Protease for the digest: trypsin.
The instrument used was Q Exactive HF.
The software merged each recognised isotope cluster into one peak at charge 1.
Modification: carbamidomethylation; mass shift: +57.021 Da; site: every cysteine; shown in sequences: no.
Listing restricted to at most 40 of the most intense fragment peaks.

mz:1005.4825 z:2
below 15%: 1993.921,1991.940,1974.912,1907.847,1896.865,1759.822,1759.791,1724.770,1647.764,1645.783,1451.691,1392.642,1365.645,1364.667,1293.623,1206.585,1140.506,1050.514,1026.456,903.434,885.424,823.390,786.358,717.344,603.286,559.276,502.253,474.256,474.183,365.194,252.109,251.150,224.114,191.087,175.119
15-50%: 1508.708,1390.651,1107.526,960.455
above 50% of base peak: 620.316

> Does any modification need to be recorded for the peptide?
Nope.

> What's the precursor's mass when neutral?
M = (m/z − 1.00728) × 2 = 2008.950 Da.

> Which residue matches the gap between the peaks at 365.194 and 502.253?
A gap of 137.059 fits histidine (H), residue mass 137.059.

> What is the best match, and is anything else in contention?
LHNHGSASVFGPADPNYAR
Chance of being right: 99%

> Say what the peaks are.
175.119 y1, 224.114 internal HN-CO, 251.150 b2, 252.109 internal HN, 365.194 b3, 474.256 a4, 502.253 b4, 559.276 b5, 603.286 y5-NH3, 620.316 y5, 717.344 b7, 786.358 b8-H2O, 823.390 y16^2, 960.455 y9, 1050.514 b10, 1107.526 b11, 1206.585 y11, 1293.623 y12, 1364.667 y13, 1390.651 b14, 1451.691 y14, 1508.708 y15, 1645.783 y16, 1759.822 y17, 1896.865 y18

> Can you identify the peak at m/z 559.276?
m/z 559.276 is assigned as b5, that is, the first 5 residues (LHNHG), charge 1+.

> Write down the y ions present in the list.
y1, y5, y9, y11, y12, y13, y14, y15, y16, y17 and y18.